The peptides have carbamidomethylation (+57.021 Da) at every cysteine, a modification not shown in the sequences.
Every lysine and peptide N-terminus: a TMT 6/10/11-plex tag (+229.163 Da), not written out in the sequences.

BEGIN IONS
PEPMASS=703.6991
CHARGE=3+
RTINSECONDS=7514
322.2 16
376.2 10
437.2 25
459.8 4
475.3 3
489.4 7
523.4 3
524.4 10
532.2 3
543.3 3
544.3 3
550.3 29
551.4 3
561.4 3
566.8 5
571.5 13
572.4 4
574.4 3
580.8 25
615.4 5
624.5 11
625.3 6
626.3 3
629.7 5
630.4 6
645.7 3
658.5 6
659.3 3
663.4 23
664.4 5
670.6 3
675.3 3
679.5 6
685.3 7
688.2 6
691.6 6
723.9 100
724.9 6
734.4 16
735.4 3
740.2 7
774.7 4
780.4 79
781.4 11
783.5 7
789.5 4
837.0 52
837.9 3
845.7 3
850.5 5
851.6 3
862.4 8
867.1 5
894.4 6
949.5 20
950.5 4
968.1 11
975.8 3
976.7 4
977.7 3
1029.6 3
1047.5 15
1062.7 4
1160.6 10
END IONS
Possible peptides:
1. VMNTNEEISQAILDFR [confident]
Molecular formula: C88[13C]4H150N23[15N]O30S
Precursor mass error: -1.0 ppm
Intensity explained: 72%
Backbone bonds with an ion: 11 of 15
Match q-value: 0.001
Observed mass: 2108.075 Da
Termini: one end was not made by the enzyme
Assignments:
322.2 y(2) +FR
437.2 y(3) +D
550.3 y(4) +L
663.4 y(5) +I
734.4 y(6) +A
862.4 y(7) +Q
949.5 y(8) +S
475.3 y(8)²⁺
1062.7 y(9) +I
574.4 b(3) +VMN
789.5 b(5) +TN
1047.5 b(7) +EE
524.4 b(7)²⁺
1160.6 b(8) +I
580.8 b(8)²⁺
624.5 b(9)²⁺ +S
723.9 b(11)²⁺ +QA
780.4 b(12)²⁺ +I
837.0 b(13)²⁺ +L
894.4 b(14)²⁺ +D
968.1 b(15)²⁺ +F
1029.6 b(7)-H2O
551.4 y(4)+i
664.4 y(5)+i
735.4 y(6)+i
950.5 y(8)+i

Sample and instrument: The biological material was derived from Homo sapiens. The peptides result from digestion with trypsin. Instrument used: Orbitrap Fusion Lumos. Fragmentation used: CID. Fragment tolerance: 0.5 m/z.